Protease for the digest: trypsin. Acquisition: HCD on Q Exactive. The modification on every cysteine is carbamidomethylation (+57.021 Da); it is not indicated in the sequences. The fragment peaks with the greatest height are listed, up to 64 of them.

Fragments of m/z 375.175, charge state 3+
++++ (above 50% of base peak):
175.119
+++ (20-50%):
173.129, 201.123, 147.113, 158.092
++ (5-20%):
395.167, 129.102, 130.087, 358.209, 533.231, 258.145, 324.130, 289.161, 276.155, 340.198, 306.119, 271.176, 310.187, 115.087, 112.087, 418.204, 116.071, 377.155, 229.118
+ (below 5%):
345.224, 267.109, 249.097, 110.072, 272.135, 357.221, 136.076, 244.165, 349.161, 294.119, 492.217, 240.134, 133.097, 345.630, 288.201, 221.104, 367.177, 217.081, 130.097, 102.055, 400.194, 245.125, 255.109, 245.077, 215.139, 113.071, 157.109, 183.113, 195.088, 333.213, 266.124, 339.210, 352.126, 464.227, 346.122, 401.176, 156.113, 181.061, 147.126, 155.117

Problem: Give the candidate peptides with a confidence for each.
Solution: EHGAPVDENR - near certain

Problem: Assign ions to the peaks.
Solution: 102.055 a1+; 110.072 imm. H; 112.087 imm. R-NH3; 157.109 y1-H2O+; 158.092 y1-NH3+; 175.119 y1+; 195.088 internal HG; 217.081 internal DE-CO; 245.077 internal DE; 249.097 b2-H2O+; 266.124 internal HGA; 267.109 b2+; 272.135 y2-NH3+; 289.161 y2+; 306.119 b3-H2O+; 324.130 b3+; 377.155 b4-H2O+; 395.167 b4+; 400.194 y3-H2O+; 401.176 y3-NH3+; 418.204 y3+; 464.227 a5+; 492.217 b5+; 533.231 y4+

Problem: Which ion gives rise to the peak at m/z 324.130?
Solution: m/z 324.130: b3+, the first 3 residues (EHG), charge 1+.

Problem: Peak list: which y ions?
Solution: y1, y2, y3 and y4.

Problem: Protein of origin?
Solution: Superoxide dismutase [Cu-Zn] (Sod1, P61851), residues 69 to 78.

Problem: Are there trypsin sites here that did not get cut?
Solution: It has none.